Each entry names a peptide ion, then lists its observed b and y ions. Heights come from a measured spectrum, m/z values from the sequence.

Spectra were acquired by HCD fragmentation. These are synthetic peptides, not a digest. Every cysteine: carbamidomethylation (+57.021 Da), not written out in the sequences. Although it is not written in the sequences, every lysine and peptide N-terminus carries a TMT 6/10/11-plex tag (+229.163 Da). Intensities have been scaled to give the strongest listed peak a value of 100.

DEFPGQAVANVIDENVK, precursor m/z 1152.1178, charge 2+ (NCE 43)
345.197 59 b1+
376.276 42 y1+
474.240 100 b2+
475.344 16 y2+
589.387 14 y3+
621.308 57 b3+
718.430 16 y4+
775.382 10 b5+
833.457 11 y5+
903.441 26 b6+
946.541 10 y6+
974.478 20 b7+
1073.547 8 b8+
1144.584 4 b9+
1159.652 2 y8+
1230.689 5 y9+
1258.627 6 b10+

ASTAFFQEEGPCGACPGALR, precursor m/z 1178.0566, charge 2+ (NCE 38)
175.119 61 y1+
288.203 6 y2+
301.207 64 b1+
388.239 61 b2+
416.262 8 y4+
489.287 67 b3+
513.314 56 y5+
560.324 100 b4+
673.345 18 y6+
707.393 96 b5+
744.382 15 y7+
801.404 17 y8+
854.461 39 b6+
982.520 31 b7+
1058.487 22 y10+
1111.562 22 b8+
1115.508 69 y11+
1240.605 17 b9+
1244.551 21 y12+
1297.626 15 b10+
1373.594 15 y13+
1501.652 8 y14+
1648.721 12 y15+

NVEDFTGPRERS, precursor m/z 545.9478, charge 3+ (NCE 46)
106.050 1 y1+
262.151 11 y2+
322.677 1 y5++
344.213 52 b1+
351.188 4 y6++
391.194 7 y3+
401.712 2 y7++
443.282 47 b2+
475.246 14 y8++
532.760 2 y9++
572.324 33 b3+
646.815 2 y11++
687.351 100 b4+
701.369 1 y6+
802.417 6 y7+
834.419 5 b5+
935.467 1 b6+
949.485 1 y8+

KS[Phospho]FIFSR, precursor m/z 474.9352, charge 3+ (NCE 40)
175.119 100 y1+
262.151 16 y2+
294.218 47 b1++
377.717 13 b2++
409.219 34 y3+
451.251 6 b3++
507.793 15 b4++
522.303 27 y4+
581.327 4 b5++
669.372 36 y5+
1014.579 12 b4+